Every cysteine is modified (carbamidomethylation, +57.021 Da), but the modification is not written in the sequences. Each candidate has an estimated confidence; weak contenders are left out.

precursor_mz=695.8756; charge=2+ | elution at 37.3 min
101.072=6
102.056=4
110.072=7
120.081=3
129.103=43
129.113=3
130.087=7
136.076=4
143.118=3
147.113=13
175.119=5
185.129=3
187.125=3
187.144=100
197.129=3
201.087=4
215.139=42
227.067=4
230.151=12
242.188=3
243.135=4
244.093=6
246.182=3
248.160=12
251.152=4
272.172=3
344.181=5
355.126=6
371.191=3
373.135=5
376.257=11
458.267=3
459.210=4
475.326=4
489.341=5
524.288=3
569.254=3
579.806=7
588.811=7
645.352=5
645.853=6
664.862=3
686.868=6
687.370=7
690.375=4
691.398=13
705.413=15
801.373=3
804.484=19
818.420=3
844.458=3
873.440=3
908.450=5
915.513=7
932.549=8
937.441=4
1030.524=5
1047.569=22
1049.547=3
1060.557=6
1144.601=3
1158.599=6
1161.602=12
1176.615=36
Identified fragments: y1 +K (147.11), y2 +T (248.16), y3 +K (376.26), y4 +V (475.33), y6 +SE (691.40), y7 +L (804.48), y8 +Q (932.55), y9 +D (1047.57), y9^2 (524.29), y10 +E (1176.62), y10^2 (588.81), y11^2 +L (645.35), b2 +TL (215.14), b3 +E (344.18), b4 +D (459.21), y1-H2O (129.10), y1-NH3 (130.09), y2-H2O (230.15), y8-NH3 (915.51), y8-NH3^2 (458.27), y10-H2O (1158.60), y10-H2O^2 (579.81), b2-H2O (197.13), b5-H2O (569.25), a2 (187.14), prec-H2O^2 (686.87), prec-NH3^2 (687.37), int LE (243.14), int DQ (244.09), int EDQ-H2O (355.13), int EDQ (373.14), Imm-Q (101.07), Imm-E (102.06), y11^2 isotope (645.85)
Best match: TLEDQLSEVKTK
Chance of being right: 50%
Also possible: TLEDQVSELKTK (45%)
Precursor neutral mass: 1389.737 Da

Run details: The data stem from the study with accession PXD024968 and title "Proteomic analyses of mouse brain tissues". Organism of origin: Mus musculus. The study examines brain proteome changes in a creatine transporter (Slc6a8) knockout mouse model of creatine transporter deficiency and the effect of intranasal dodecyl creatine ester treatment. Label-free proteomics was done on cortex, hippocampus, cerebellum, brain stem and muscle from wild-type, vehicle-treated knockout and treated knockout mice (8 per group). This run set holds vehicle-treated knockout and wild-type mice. Digestion protease: trypsin. Note that the data were acquired on Q Exactive HF with HCD fragmentation.